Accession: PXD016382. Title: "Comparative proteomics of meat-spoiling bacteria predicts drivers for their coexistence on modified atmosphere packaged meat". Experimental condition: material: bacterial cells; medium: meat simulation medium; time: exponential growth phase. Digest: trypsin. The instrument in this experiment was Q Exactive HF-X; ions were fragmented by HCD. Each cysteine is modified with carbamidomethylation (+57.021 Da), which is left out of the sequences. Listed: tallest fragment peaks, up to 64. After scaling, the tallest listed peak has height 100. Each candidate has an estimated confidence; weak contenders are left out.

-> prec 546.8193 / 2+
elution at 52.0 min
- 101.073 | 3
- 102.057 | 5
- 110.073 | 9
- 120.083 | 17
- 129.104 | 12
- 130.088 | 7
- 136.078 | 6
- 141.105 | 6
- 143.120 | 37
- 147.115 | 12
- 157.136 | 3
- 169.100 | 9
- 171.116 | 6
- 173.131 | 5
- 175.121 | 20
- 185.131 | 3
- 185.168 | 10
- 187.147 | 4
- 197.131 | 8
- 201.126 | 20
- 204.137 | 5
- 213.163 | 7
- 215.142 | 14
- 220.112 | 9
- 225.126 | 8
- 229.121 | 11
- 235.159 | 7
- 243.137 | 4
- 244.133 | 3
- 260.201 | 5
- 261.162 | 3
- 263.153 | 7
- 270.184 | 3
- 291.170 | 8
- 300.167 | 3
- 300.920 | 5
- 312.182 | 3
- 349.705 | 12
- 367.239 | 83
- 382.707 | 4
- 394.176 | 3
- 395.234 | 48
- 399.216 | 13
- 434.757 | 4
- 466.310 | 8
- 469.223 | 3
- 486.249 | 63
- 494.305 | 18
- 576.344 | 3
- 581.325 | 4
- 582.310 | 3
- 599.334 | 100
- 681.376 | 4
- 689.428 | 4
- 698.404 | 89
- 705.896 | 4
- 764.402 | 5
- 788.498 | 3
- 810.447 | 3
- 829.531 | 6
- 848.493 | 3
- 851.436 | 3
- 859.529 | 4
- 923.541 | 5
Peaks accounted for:
m/z 175.121: y1 +R
m/z 312.182: y2 +H
m/z 399.216: y3 +S
m/z 486.249: y4 +S
m/z 599.334: y5 +L
m/z 300.167: y5++
m/z 698.404: y6 +V
m/z 349.705: y6++
m/z 434.757: y8++ +GI
m/z 225.126: b2 +[-17.0265]-QL
m/z 395.234: b4 +GI
m/z 494.305: b5 +V
m/z 469.223: y4-NH3
m/z 581.325: y5-H2O
m/z 582.310: y5-NH3
m/z 681.376: y6-NH3
m/z 197.131: a2
m/z 367.239: a4
m/z 466.310: a5
m/z 143.120: LG-CO internal
m/z 171.116: LG internal
m/z 173.131: LS-CO internal
m/z 185.168: IV-CO internal
m/z 201.126: LS internal
m/z 213.163: IV internal
m/z 270.184: GIV internal
m/z 101.073: imm. Q
m/z 110.073: imm. H
Candidate sequences:
1) [-17.0265]-QLGIVLSSHR [secure, 99%]
Calculated mass: 1091.6087 Da; Backbone bonds with an ion: 7 of 9; Protein match: ABC transporter ATP-binding protein (BTBSAS_40018, A0A1D2K9G5); Location: 176-185; Neutral mass: 1091.624 Da; Order taken from the database: Q1-L2, G3-I4